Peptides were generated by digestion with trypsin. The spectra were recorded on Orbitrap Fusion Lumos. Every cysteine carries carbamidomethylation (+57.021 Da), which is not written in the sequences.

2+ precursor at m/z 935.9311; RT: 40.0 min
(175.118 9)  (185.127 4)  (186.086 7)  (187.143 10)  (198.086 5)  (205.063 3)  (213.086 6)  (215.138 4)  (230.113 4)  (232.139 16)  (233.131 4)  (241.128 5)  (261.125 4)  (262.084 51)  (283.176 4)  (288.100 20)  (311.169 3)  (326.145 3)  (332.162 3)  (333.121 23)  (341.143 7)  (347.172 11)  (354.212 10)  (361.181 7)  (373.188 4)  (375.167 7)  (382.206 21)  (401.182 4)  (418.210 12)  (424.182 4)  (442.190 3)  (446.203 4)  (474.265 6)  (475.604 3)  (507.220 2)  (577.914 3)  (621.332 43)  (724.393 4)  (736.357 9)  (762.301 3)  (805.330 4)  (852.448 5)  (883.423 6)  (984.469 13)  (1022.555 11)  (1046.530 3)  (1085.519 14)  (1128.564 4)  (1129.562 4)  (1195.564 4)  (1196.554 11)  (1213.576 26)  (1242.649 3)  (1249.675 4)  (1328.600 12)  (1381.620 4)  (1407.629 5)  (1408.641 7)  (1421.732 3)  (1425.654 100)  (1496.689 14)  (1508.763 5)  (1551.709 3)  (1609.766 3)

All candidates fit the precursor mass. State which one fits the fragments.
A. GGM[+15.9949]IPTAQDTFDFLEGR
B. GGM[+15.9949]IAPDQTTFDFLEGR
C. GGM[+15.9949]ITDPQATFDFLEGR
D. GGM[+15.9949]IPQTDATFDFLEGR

B
Matching the b and y ions to the spectrum gives 12 for A, 17 for B, 12 for C and 12 for D.

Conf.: 99%
Peak identities: y1 175.118, IA internal 185.127, b3-CH4SO 198.086, GM[+15.9949] internal 205.063, PD internal 213.086, QT internal 230.113, y2 232.139, M[+15.9949]I-CO internal 233.131, M[+15.9949]I internal 261.125, b3 262.084, b4-CH4SO 311.169, M[+15.9949]IA internal 332.162, PDQ internal 341.143, a4 347.172, y3 361.181, b4 375.167, b5-CH4SO 382.206, a5 418.210, PDQT internal 442.190, b5 446.203, y4 474.265, y5 621.332, y6 736.357, y7 883.423, y8 984.469, y9 1085.519, y10-H2O 1195.564, y10-NH3 1196.554, y10 1213.576, y11 1328.600, y12 1425.654, y13 1496.689, y14 1609.766